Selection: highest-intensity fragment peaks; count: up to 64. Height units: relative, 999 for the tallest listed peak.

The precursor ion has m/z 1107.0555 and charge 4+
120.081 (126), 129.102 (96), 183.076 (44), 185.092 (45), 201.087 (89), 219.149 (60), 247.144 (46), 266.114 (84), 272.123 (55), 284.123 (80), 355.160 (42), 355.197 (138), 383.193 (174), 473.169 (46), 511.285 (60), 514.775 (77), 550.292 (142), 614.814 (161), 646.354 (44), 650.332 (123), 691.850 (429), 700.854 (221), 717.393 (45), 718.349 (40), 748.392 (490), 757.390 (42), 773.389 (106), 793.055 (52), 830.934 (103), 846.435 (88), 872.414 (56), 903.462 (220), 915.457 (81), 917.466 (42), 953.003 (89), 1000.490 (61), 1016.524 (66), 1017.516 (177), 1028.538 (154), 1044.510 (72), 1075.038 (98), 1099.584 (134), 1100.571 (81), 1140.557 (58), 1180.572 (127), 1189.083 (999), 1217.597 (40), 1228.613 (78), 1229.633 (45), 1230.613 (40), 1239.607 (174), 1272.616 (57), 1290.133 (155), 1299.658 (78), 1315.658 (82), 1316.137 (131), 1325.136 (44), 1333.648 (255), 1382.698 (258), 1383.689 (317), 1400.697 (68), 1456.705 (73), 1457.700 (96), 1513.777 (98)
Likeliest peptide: [-17.0265]-QTAVKPSYGLAEATLFVSTTPMDEVPTVIHVDRDELNNQR
Posterior probability: 99%
Mods: cyclisation to pyroglutamate on the N-terminus
Calculated mass: 4424.1958 Da
Precursor mass error: -0.7 ppm
Backbone bonds with an ion: 22 of 39
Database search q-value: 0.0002
Protein: Long-chain-fatty-acid--AMP ligase FadD32 (fadD32, O53580)
Protein positions: 343-382
Neutral mass: 4424.193 Da
Annotation:
120.081 imm. F
183.076 internal AE-H2O
185.092 a2
201.087 internal AE
247.144 b5-H2O^2
266.114 b3-H2O
272.123 internal AEA
284.123 b3
355.197 a4
383.193 b4
473.169 internal PMDE
511.285 b5
514.775 b10^2
550.292 b11^2
614.814 b12^2
650.332 b13^2
691.850 b14-H2O^2
700.854 b14^2
748.392 b15-H2O^2
757.390 b15^2
773.389 y6
793.055 y20^3
830.934 b16^2
846.435 y14-NH3^2
903.462 y15^2
915.457 b9
953.003 y16^2
1016.524 b20-NH3^2
1017.516 y17^2
1028.538 b10
1044.510 y8
1075.038 y18^2
1099.584 b11
1100.571 b11 13C
1140.557 y19^2
1180.572 y20-NH3^2
1189.083 y20^2
1228.613 b12
1229.633 b12 13C
1230.613 y21-H2O^2
1239.607 y21^2
1290.133 y22^2
1299.658 b13
1325.136 y23-NH3^2
1333.648 y23^2
1382.698 b14-H2O
1383.689 b14-NH3
1400.697 b14
1456.705 y25^2
1513.777 b15

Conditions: Sample from Mycobacterium tuberculosis TBR27. Membrane domains of Mycobacterium tuberculosis were separated by sucrose density gradient into the inner membrane domain (IMD) and the conventional plasma membrane-cell wall fraction (PM-CW). Proteomes were compared in biological triplicates. A separate IP experiment used PyrD-HA to purify IMD vesicles, with wild-type as negative control. The sample: material: inner membrane domain fraction; medium: Middlebrook 7H9 with OADC. The enzyme used for digestion was trypsin. Spectrometer: Q Exactive.